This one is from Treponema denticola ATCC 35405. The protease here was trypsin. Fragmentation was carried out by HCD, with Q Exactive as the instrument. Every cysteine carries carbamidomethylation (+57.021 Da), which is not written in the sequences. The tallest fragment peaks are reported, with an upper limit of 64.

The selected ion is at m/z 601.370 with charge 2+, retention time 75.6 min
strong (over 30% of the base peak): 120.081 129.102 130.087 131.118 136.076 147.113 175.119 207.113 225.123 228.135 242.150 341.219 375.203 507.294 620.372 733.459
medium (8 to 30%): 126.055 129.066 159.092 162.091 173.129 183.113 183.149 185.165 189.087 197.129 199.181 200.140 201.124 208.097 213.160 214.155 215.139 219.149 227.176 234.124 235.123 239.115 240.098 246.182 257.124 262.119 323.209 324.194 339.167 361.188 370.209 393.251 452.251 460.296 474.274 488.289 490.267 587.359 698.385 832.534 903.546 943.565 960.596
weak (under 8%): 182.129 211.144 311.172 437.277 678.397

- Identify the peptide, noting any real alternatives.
  LQQVLLNFVK (99%)

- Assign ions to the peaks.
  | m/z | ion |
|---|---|
| 120.081 | imm(F) |
| 129.102 | y1-18 |
| 130.087 | y1-17 |
| 147.113 | y1 |
| 214.155 | a2 |
| 225.123 | b2-17 |
| 242.150 | b2 |
| 246.182 | y2 |
| 341.219 | internal QVL |
| 361.188 | internal NFV |
| 370.209 | b3 |
| 375.203 | internal LNF |
| 393.251 | y3 |
| 452.251 | b4-17 |
| 474.274 | internal LNFV |
| 488.289 | internal LLNF |
| 490.267 | y4-17 |
| 507.294 | y4 |
| 620.372 | y5 |
| 733.459 | y6 |
| 832.534 | y7 |
| 943.565 | y8-17 |
| 960.596 | y8 |